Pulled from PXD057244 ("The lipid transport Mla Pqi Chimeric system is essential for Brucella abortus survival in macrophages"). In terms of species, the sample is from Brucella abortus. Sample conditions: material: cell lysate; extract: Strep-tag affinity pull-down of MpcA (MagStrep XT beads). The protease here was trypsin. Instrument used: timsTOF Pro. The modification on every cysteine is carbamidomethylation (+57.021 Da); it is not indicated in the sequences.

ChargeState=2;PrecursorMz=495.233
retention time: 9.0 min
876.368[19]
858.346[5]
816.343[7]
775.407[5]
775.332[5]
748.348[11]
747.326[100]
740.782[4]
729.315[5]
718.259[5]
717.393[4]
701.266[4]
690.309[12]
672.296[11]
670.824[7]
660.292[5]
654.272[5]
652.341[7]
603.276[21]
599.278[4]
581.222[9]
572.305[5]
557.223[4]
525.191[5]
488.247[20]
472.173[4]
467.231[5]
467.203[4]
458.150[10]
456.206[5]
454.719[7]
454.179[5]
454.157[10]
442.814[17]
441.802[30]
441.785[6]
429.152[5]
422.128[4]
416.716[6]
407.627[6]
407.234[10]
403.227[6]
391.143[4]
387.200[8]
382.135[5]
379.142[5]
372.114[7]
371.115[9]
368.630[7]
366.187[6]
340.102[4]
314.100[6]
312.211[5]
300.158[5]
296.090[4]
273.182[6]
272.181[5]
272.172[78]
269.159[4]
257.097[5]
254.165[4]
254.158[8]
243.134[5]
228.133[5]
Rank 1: LEGSDTDPR - almost certain
Modified residues: none; Cleavages seen: 7 of 8
Identified fragments:
272.172	y2
387.200	y3
488.247	y4
603.276	y5
690.309	y6
747.326	y7
876.368	y8
243.134	b2
300.158	b3
672.296	y6-H2O
729.315	y7-H2O